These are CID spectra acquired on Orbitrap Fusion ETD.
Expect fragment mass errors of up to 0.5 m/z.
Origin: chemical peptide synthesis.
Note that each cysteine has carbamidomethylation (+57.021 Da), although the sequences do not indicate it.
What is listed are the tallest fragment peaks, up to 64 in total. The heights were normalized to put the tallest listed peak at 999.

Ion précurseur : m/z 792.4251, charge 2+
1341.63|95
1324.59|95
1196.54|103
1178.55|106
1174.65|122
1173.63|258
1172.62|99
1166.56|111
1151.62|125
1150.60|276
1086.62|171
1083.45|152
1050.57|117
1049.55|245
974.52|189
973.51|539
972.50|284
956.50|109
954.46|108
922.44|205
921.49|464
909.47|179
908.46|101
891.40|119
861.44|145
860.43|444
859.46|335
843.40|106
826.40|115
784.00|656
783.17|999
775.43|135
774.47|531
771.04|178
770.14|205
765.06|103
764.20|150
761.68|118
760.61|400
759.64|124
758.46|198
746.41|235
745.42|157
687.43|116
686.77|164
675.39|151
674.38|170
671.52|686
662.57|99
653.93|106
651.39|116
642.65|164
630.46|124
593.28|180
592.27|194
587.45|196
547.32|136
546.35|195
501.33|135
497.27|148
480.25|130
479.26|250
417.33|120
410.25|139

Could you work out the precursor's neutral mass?
The m/z less the proton mass (1.00728), all multiplied by 2, is 1582.836 Da.

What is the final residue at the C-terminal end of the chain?
Lysine, K.

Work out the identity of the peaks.
y4 at 501.33, y5 at 630.46, y10++ at 671.52, y6 at 758.46, y6 isotope at 759.64, precursor-H2O++ at 783.17, b6 at 826.40, y7 at 921.49, y7 isotope at 922.44, b7 at 954.46, y8 at 1049.55, y8 isotope at 1050.57, b8 at 1083.45, y9 or b9-H2O at 1178.55, b9 at 1196.54, b10 at 1324.59, y10 at 1341.63

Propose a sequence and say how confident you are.
LEYEKYQELQLK 90%